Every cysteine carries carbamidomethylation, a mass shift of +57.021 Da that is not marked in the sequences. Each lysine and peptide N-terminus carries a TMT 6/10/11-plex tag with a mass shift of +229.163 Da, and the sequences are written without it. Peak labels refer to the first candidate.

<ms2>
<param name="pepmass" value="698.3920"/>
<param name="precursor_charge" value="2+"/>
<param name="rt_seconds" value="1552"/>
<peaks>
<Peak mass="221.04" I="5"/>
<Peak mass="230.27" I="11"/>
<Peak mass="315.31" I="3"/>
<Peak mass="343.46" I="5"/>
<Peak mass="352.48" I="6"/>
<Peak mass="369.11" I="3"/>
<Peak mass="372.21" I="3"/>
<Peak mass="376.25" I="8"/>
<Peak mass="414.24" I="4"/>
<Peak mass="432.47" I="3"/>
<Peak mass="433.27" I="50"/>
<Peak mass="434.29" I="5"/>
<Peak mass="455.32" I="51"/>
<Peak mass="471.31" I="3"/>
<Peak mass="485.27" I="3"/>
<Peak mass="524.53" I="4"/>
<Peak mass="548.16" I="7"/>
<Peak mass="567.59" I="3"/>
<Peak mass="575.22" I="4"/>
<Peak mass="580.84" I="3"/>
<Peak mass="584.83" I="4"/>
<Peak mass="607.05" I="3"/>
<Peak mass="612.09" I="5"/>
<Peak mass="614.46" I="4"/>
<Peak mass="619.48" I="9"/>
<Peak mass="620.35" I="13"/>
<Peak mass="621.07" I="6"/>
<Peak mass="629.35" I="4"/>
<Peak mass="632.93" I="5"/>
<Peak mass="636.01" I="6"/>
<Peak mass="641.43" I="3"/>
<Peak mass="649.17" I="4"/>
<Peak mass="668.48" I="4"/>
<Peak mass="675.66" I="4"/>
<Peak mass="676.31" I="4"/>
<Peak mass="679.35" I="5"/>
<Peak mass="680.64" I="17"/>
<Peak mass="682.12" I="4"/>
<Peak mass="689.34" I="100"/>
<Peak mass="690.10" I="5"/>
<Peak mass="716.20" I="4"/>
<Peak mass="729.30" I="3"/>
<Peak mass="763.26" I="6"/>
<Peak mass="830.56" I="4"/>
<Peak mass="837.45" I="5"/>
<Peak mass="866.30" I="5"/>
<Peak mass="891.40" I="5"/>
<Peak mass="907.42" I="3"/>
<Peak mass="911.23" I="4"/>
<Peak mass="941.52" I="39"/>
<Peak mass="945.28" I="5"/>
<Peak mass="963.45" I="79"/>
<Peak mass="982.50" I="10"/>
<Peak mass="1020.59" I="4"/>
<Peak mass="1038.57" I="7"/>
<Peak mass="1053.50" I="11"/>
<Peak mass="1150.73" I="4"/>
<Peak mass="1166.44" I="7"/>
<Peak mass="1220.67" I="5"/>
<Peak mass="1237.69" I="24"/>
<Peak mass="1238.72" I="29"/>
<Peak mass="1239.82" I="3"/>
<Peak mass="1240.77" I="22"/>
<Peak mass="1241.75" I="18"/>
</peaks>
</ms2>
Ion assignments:
a1 315.31
y1 376.25
b2 414.24
y2 433.27
y2 iso1 434.29
b3 485.27
b5 679.35
precursor-18^2+ 689.34
y5-17 837.45
b7 963.45
y7 982.50
b8 1020.59
y8 1053.50
Rank 1: LAAGHFDGK with a sodium ion in place of a proton (+21.982 Da); the site is not settled (high, 90%)
From protein: NmrA-like family domain-containing protein 1 (Nmral1, Q8K2T1) | Protein positions: 135-143 | Precursor neutral mass: 1394.769 Da

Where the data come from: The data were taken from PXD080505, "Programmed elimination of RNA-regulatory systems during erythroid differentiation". The study's record names Homo sapiens and Mus musculus. Sample conditions: material: sorted blood reticulocytes; method: TMT multiplexed, SPS-MS3 with FAIMS; fraction: BPRP fraction 10. Protein digestion was performed with trypsin. MS/MS fragmentation: CID. Low-resolution MS/MS; allow 0.5 m/z on fragment masses.